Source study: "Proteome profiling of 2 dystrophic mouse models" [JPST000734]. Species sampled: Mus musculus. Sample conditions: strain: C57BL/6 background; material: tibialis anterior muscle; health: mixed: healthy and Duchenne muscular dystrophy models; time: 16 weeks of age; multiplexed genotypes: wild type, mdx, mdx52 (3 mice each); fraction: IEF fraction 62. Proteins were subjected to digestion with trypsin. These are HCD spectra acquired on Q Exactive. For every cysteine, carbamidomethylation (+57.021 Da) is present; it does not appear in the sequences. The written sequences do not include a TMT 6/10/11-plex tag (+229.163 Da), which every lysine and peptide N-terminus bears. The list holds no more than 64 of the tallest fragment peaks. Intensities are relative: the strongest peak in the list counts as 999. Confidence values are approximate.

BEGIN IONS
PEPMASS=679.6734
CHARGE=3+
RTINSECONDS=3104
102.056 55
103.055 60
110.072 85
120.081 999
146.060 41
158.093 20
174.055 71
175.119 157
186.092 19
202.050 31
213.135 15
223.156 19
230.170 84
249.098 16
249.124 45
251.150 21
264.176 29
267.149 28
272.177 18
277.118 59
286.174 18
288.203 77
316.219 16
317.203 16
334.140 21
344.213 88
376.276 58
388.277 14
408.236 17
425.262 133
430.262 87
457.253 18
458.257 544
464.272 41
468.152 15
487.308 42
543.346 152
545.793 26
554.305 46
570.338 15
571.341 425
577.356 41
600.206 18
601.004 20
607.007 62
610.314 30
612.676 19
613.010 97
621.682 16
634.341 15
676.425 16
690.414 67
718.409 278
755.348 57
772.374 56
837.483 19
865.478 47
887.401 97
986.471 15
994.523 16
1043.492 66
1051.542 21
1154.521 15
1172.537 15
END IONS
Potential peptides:
1. NNLFFEGVDW[Dioxidation]EHIR, probability 0.90
Elemental formula: C90[13C]4H134N23[15N]O27
Precursor mass error: +1.4 ppm
Cleavages seen: 13 of 13
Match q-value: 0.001
Residues the ladder does not order: none
Labelled peaks:
Imm-F	120.081
b2	458.257
b3	571.341
b4	718.409
y1	175.119
a3	543.346
y3	425.262
y6	887.401
b1	344.213
a2	430.262
Imm-H	110.072
tag ion	230.170
y2	288.203
a4	690.414
y8	1043.492
internal FE	277.118
y5-NH3	755.348
y5	772.374
Imm-E	102.056
b5	865.478
y4	554.305
internal FE-CO	249.124
internal FEG	334.140
internal HI	251.150
b7	1051.542
y1-NH3	158.093
internal HI-CO	223.156
a5	837.483
internal DW[Dioxidation]EH	600.206
y3-NH3	408.236
b6	994.523
a1	316.219
y9	1172.537
y3^2+	213.135
y7	986.471
y9-H2O	1154.521